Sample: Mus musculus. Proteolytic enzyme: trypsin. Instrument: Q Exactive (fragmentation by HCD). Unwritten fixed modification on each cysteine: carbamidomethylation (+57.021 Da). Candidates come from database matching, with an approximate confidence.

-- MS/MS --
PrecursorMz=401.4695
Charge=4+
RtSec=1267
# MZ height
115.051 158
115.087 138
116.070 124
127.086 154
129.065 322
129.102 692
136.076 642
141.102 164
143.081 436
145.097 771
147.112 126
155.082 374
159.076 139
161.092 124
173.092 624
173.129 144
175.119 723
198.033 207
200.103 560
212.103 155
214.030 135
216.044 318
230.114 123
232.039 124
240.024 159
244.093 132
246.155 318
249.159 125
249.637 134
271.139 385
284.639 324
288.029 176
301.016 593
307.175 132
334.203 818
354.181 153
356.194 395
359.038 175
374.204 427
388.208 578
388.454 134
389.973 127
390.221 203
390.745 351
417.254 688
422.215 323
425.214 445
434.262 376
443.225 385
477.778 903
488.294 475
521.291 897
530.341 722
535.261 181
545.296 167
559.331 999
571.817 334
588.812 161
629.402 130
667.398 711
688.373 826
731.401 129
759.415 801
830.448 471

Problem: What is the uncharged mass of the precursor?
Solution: Computed: 1601.849 Da. Method: (m/z − 1.00728) × 4.

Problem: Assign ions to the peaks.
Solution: [(175.119, "y1 +R"), (417.254, "y2 +K[+114.0429]"), (530.341, "y3 +L"), (667.398, "y4 +H"), (334.203, "y4 2+"), (390.745, "y5 2+ +L"), (434.262, "y6 2+ +S"), (477.778, "y7 2+ +S"), (521.291, "y8 2+ +S"), (571.817, "y9 2+ +T"), (374.204, "b4"), (356.194, "b4-H2O"), (443.225, "b5-H2O"), (425.214, "SSLH internal")]

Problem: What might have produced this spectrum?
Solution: KGSTSTSSSLHLK[+114.0429]R
Posterior probability: 99%